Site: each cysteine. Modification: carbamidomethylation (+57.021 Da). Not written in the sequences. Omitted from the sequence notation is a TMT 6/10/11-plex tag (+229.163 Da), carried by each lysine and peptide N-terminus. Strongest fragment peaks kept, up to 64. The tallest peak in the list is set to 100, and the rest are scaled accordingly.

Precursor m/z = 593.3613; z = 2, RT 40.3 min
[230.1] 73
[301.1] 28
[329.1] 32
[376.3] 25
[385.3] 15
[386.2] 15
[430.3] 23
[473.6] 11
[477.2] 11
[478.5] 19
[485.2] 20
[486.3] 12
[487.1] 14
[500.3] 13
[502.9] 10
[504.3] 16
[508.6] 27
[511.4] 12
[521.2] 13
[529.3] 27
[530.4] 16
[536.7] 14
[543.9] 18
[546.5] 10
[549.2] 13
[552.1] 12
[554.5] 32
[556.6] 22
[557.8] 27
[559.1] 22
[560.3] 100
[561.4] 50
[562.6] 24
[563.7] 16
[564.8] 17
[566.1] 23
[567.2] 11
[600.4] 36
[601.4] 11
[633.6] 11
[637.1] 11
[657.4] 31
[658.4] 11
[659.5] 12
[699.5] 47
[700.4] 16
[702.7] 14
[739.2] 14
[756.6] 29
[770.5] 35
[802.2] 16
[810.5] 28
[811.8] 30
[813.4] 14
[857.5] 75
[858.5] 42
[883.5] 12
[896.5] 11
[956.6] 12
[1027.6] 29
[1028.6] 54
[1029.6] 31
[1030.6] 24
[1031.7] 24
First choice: VTVAVASGPR
Chance of being right: 0.99
Elemental formula: C49[13C]4H93N14[15N]O15
Error: +0.0 ppm
Cleavages seen: 6 of 9
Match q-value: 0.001
Neutral mass: 1184.708 Da
Assigned peaks: y9 at 857.5, b5 at 699.5, y9+i at 858.5, b4 at 600.4, b6 at 770.5, y3 or b1 at 329.1, y7 at 657.4, b3 at 529.3, b2 at 430.3, b5+i at 700.4, y5 at 487.1, b3-H2O at 511.4, y7+i at 658.4, b4+i at 601.4, b8-H2O at 896.5

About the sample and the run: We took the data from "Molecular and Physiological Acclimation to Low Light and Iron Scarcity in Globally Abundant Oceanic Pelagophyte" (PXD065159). organism=Pelagomonas calceolata. The sample: strain: CCMP1756; material: cells; medium: Aquil synthetic seawater; mixed conditions: iron replete, deplete and resupply at high and low light, day and night, plus pooled reference; fraction: 3. Enzymatic digestion was performed using trypsin. The measurements used LTQ Orbitrap Velos as the mass spectrometer and CID for fragmentation. Fragments were measured at unit resolution, so match them within 0.5 m/z.